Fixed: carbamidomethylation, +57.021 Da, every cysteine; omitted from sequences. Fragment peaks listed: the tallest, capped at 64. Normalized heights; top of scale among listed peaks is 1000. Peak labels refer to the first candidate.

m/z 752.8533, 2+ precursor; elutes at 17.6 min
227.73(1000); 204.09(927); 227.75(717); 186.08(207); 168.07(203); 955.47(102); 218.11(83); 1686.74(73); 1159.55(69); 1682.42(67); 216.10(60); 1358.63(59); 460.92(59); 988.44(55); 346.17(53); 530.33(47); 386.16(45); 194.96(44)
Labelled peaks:
218.11: y(2) +AQ
346.17: y(3) +Q
988.44: y(9)
216.10: b(2) +NT
1159.55: b(11)
1358.63: b(13) +QA
386.16: b(4)-H2O
Ranking:
- NTSTINNGTQQQAQ | 90%
Modified residues: none; Chemical formula: C58H97N21O26; Precursor mass error: +0.5 ppm; Intensity explained: 11%; Bonds covered: 5 of 13; Cleavage: one end was not made by the enzyme

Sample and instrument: Protease: trypsin. For these spectra the fragmentation method was HCD.